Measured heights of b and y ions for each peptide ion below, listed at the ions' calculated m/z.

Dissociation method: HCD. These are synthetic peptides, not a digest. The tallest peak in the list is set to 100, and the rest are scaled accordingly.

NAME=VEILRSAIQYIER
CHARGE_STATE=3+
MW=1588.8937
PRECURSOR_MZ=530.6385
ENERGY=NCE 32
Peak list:
175.119 (12) y1
209.126 (1) y3++
229.118 (26) b2
290.658 (1) y4++
304.162 (5) y2
342.202 (1) b3
349.713 (1) b6++
354.687 (1) y5++
385.232 (2) b7++
417.246 (9) y3
441.774 (1) b8++
446.748 (1) y7++
568.315 (5) y9++
580.309 (27) y4
611.388 (1) b5
624.857 (24) y10++
681.399 (100) y11++
698.420 (2) b6
708.367 (15) y5
745.920 (53) y12++
769.457 (14) b7
821.452 (2) y6
882.541 (10) b8
892.489 (1) y7
979.521 (2) y8
1010.599 (3) b9
$$$$

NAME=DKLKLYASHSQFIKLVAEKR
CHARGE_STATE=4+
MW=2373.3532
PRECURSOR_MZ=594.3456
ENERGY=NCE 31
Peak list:
175.119 (63) y1
244.129 (21) b2
303.214 (58) y2
357.213 (22) b3
358.227 (30) y6++
432.257 (17) y3
503.294 (97) y4
572.311 (33) b10++
602.362 (100) y5
630.691 (33) y16+++
659.896 (75) y11++
673.390 (52) y17+++
709.875 (40) b12++
711.084 (53) y18+++
728.425 (39) y12++
766.417 (55) b13++
843.541 (39) y7
945.533 (30) y16++
$$$$

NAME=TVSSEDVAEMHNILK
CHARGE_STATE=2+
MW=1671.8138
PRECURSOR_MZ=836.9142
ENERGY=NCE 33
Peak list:
147.113 (45) y1
201.123 (100) b2
260.197 (29) y2
288.155 (21) b3
373.281 (7) y3
375.187 (5) b4
487.324 (27) y4
527.789 (5) y9++
585.303 (7) y10++
619.257 (23) b6
624.383 (36) y5
649.824 (5) y11++
693.340 (18) y12++
736.856 (49) y13++
755.423 (38) y6
786.390 (7) y14++
884.466 (44) y7
955.503 (96) y8
1049.446 (5) b10
1054.571 (36) y9
1169.598 (45) y10
1186.505 (7) b11
1298.641 (20) y11
1300.547 (9) b12
1385.673 (25) y12
1413.631 (22) b13
1472.705 (71) y13
$$$$

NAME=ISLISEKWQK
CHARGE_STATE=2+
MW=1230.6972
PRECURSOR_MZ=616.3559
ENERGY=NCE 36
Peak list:
147.113 (16) y1
201.123 (54) b2
275.171 (10) y2
314.207 (15) b3
403.214 (5) y6++
459.756 (17) y7++
461.251 (40) y3
516.298 (10) y8++
559.814 (16) y9++
589.346 (25) y4
718.388 (15) y5
805.420 (100) y6
918.504 (55) y7
1031.588 (16) y8
1118.620 (24) y9
$$$$

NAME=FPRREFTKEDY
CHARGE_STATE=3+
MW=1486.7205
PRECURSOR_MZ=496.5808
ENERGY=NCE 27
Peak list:
182.081 (32) y1
279.169 (3) b4++
297.108 (12) y2
343.690 (4) b5++
417.224 (2) b6++
467.748 (3) b7++
531.796 (14) b8++
596.317 (38) b9++
653.831 (100) b10++
$$$$

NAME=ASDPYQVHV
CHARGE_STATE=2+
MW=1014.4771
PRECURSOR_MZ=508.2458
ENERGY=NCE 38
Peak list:
118.086 (14) y1
159.076 (90) b2
255.145 (100) y2
274.103 (4) b3
323.171 (1) y5++
354.214 (29) y3
371.698 (32) y6++
482.272 (16) y4
645.336 (33) y5
742.388 (27) y6
857.415 (3) y7
$$$$

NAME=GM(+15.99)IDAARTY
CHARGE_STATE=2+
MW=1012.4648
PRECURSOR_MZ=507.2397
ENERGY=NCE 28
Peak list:
182.081 (3) y1
205.064 (74) b2
283.129 (4) y2
318.148 (7) b3
366.179 (1) b7++
405.211 (3) y7++
433.175 (4) b4
439.230 (7) y3
478.729 (5) y8++
504.212 (2) b5
510.267 (17) y4
575.249 (1) b6
581.304 (35) y5
696.331 (91) y6
731.350 (4) b7
809.415 (100) y7
832.398 (3) b8
$$$$

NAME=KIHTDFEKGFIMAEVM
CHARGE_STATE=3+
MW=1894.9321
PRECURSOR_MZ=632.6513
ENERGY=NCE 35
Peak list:
150.058 (100) y1
242.186 (5) b2
249.127 (28) y2
379.245 (14) b3
480.293 (4) b4
500.267 (2) b8++
528.777 (3) b9++
595.320 (8) b5
602.311 (15) b10++
658.854 (19) b11++
724.374 (13) b12++
742.388 (8) b6
759.892 (16) b13++
824.414 (15) b14++
871.431 (16) b7
999.526 (6) b8
1056.547 (3) b9
1203.616 (3) b10
1316.700 (3) b11
$$$$

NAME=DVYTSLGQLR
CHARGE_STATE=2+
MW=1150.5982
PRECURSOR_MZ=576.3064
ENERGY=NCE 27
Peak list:
175.119 (9) y1
215.103 (36) b2
288.203 (7) y2
337.203 (1) y6++
378.166 (21) b3
387.727 (2) y7++
416.262 (6) y3
469.259 (18) y8++
473.283 (73) y4
479.214 (13) b4
566.246 (1) b5
586.367 (35) y5
673.399 (99) y6
679.330 (2) b6
774.447 (100) y7
937.510 (85) y8
977.494 (1) b9
$$$$

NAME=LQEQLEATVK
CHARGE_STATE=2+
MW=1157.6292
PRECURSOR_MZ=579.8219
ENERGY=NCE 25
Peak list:
147.113 (5) y1
242.150 (53) b2
246.181 (3) y2
347.229 (4) y3
371.193 (9) b3
394.729 (1) y7++
418.266 (8) y4
459.251 (1) y8++
499.251 (3) b4
523.280 (16) y9++
547.309 (11) y5
612.335 (3) b5
660.393 (15) y6
741.378 (1) b6
788.451 (18) y7
812.415 (1) b7
917.494 (100) y8
1045.552 (5) y9
$$$$

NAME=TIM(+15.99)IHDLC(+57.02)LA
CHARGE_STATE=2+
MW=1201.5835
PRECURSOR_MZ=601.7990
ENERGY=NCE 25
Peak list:
203.139 (30) y2
215.139 (18) b2
362.174 (4) b3
363.170 (10) y3
420.718 (4) b7++
500.733 (52) b8++
557.275 (16) b9++
727.344 (6) b6
728.340 (6) y6
840.428 (26) b7
841.424 (13) y7
988.459 (38) y8
1000.459 (100) b8
1113.543 (4) b9
$$$$